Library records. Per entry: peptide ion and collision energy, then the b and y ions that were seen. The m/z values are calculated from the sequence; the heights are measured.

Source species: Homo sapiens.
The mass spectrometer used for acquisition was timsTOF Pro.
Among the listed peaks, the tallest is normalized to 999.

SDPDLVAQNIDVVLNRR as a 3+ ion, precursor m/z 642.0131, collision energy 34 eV
mz[378.746]=999 y6^2
mz[528.230]=256 b5
mz[549.823]=192 y9^2
mz[558.347]=466 y4
mz[613.852]=260 y10^2
mz[627.298]=220 b6
mz[649.370]=331 y11^2
mz[698.905]=366 y12^2
mz[755.447]=341 y13^2
mz[812.960]=224 y14^2
mz[861.487]=327 y15^2
mz[871.511]=167 y7

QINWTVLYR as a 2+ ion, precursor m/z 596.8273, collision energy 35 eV
mz[242.150]=192 b2
mz[338.182]=401 y2
mz[356.193]=61 b3
mz[451.266]=262 y3
mz[550.335]=545 y4
mz[651.382]=999 y5
mz[837.462]=493 y6
mz[951.505]=515 y7
mz[1064.589]=112 y8

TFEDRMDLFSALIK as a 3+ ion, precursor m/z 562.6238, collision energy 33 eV
mz[260.197]=174 y2
mz[444.318]=370 y4
mz[448.184]=454 b7^2
mz[531.350]=193 y5
mz[649.294]=327 b5
mz[678.419]=305 y6
mz[719.374]=999 y12^2
mz[792.908]=334 y13^2
mz[895.361]=145 b7
mz[1008.445]=124 b8

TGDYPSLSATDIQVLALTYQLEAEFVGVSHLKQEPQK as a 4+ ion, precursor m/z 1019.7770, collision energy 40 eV
mz[274.103]=403 b3
mz[437.167]=329 b4
mz[534.219]=472 b5
mz[621.251]=534 b6
mz[625.846]=627 y11^2
mz[734.336]=273 b7
mz[748.915]=410 y13^2
mz[813.436]=416 y14^2
mz[913.476]=999 y16^2
mz[970.018]=459 y17^2
mz[1034.047]=707 y18^2
mz[1115.579]=571 y19^2
mz[1166.103]=391 y20^2
mz[1221.563]=397 b12
mz[1222.645]=385 y21^2
mz[1258.163]=707 y22^2
mz[1314.705]=316 y23^2
mz[1364.239]=447 y24^2